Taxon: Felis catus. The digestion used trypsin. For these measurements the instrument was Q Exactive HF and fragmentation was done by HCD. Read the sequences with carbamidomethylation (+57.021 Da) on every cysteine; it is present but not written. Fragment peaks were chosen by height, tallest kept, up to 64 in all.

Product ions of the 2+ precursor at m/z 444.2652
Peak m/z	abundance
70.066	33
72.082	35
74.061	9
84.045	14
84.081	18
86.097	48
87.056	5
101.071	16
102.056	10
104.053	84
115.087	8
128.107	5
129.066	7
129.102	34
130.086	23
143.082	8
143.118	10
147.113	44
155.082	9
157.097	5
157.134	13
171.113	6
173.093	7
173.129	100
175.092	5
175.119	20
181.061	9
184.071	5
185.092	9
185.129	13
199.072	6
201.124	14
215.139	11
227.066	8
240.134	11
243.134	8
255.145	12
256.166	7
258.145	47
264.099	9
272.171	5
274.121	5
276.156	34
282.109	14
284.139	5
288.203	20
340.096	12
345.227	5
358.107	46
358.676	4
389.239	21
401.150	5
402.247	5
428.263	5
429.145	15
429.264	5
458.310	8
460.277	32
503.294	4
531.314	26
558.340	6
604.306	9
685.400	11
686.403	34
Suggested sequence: KDLAALEK
Match probability: 99%
Molecular formula: C39H70N10O13; Cleavages seen: 5 of 7; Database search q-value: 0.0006; Organism: Felis catus; Measured neutral mass: 886.516 Da; Order not fixed by the main ion series: K1-L3
Matched peaks: y1+ +K = 147.11, y2+ +E = 276.16, y3+ +L = 389.24, y4+ +A = 460.28, y5+ +A = 531.31, y1-H2O+ = 129.10, y1-NH3+ = 130.09, y2-H2O+ = 258.15, LAA internal = 256.17, imm(E-H2O) = 84.05, imm(K-NH3) = 84.08, imm(L/I) = 86.10, imm(E) = 102.06